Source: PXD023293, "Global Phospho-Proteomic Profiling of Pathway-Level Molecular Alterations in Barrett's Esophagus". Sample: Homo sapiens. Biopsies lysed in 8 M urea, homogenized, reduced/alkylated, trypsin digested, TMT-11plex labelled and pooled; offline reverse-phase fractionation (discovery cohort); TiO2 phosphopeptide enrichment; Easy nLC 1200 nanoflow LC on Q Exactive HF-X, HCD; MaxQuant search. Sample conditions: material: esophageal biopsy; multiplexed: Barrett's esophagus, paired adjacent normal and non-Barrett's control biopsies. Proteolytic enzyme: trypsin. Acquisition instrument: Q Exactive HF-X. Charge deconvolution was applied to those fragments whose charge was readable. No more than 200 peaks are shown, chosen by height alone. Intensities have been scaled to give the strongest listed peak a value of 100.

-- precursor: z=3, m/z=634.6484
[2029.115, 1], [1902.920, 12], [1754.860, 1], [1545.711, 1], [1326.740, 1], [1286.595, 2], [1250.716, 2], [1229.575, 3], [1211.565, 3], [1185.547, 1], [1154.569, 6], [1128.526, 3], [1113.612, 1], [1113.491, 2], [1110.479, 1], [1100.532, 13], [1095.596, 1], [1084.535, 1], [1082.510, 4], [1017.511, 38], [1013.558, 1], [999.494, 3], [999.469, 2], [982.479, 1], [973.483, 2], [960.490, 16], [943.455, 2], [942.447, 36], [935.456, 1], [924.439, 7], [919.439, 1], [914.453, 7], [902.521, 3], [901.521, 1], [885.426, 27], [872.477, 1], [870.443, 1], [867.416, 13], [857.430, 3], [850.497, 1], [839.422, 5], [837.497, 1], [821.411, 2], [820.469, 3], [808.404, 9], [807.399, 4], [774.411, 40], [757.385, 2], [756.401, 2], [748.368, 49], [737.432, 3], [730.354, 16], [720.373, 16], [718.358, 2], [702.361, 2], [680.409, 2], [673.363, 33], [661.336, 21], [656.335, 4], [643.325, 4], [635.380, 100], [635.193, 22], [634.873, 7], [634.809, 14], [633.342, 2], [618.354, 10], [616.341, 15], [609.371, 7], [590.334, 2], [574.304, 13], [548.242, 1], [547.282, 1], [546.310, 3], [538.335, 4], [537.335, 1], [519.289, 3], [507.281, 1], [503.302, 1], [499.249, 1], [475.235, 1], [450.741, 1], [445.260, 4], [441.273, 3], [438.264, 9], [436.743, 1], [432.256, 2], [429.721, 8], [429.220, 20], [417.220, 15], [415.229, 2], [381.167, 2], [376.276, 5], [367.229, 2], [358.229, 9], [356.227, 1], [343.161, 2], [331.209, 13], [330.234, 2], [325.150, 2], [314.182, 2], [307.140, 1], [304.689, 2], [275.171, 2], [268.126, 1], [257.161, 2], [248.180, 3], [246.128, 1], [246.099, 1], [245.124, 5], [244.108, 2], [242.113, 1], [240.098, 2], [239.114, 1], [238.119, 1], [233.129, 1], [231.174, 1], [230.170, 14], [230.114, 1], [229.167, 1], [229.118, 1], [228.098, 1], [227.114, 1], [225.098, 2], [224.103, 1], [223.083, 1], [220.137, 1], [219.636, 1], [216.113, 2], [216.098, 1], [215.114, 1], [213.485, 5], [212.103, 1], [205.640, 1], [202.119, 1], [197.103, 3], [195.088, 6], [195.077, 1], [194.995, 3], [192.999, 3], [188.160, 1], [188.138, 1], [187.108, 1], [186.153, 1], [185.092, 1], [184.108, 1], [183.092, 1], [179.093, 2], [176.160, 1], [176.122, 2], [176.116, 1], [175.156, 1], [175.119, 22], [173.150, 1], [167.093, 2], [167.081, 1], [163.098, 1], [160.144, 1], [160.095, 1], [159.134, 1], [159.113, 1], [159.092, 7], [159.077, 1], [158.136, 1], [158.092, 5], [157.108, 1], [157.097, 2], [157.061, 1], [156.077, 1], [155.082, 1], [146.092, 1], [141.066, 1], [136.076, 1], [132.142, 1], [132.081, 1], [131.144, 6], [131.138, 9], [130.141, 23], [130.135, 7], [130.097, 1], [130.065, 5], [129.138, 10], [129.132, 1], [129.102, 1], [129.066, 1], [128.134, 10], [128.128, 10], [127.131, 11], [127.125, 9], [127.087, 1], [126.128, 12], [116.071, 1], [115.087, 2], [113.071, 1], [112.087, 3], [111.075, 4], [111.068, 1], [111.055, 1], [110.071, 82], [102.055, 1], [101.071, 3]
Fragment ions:
- 110.071: immonium H
- 748.368: b5+
- 774.411: y8+
- 1017.511: y10+
- 942.447: b7+
- 673.363: y7+
- 885.426: b6+
- 130.141: tag reporter
- 175.119: y1+
- 661.336: b4+
- 720.373: a5+
- 960.490: y9+
- 730.354: b5-H2O+
- 616.341: y6+
- 230.170: whole tag
- 867.416: b6-H2O+
- 331.209: y3+
- 1100.532: a8+
- 574.304: b3+
- 126.128: tag reporter
- 127.131: tag reporter
- 128.128: tag reporter
- 129.138: tag reporter
- 128.134: tag reporter
- 131.138: tag reporter
- 127.125: tag reporter
- 358.229: b1+
- 159.092: immonium W
- 914.453: a7+
- 130.135: tag reporter
- 924.439: b7-H2O+
- 131.144: tag reporter
- 1154.569: y11+
- 195.088: int(HG)
- 158.092: y1-NH3+
- 111.075: immonium H iso1
- 656.335: y7-NH3+
- 643.325: b4-H2O+
- 445.260: b2+
- 546.310: a3+
- 857.430: a6+
- 101.071: immonium Q
- 1128.526: b8+
- 197.103: int(SH-CO)
- 999.494: y10-H2O+
- 112.087: immonium R-NH3
- 519.289: y5+
- 1211.565: b9-H2O+
- 1229.575: b9+
- 415.229: y4-NH3+
- 633.342: a4+
- 314.182: y3-NH3+
- 167.093: int(HG-CO)
- 1286.595: b10+
- 943.455: b7+ iso1
- 216.113: int(GW-CO)
- 756.401: y8-H2O+
- 244.108: int(GW)
- 330.234: a1+
- 757.385: y8-NH3+
- 257.161: y2-NH3+
- 157.097: int(GV)
- 432.256: y4+
- 176.122: y1+ iso1
- 343.161: int(TGPS)
- 225.098: int(SH)
- 381.167: int(HGW)
- 102.055: immonium E
- 231.174: whole tag iso1
- 157.108: y1-H2O+
- 129.102: int(GV-CO)
- 155.082: int(GP)
- 159.077: int(TG)
- 160.095: immonium W iso1
- 127.087: int(GP-CO)
- 185.092: int(PS)
- 167.081: int(PS-H2O)
- 132.142: tag reporter iso1
- 242.113: int(GPS)
- 129.132: tag reporter
- 141.066: int(TG-H2O)
- 224.103: int(GPS-H2O)
Possible identities:
#1 (tmt)-QSESSHGWTGPSTGVR (confidence 99%)
Mods: a TMT 6/10/11-plex tag on the N-terminus; Elemental formula: C77[13C]4H125N24[15N]O28; Monoisotopic mass: 1900.9230 Da; Mass error: +0.2 ppm; Matched intensity: 65%; Protein: Filaggrin (FLG, P20930); Protein positions: 802-817; Species: Homo sapiens; Observed mass: 1900.923 Da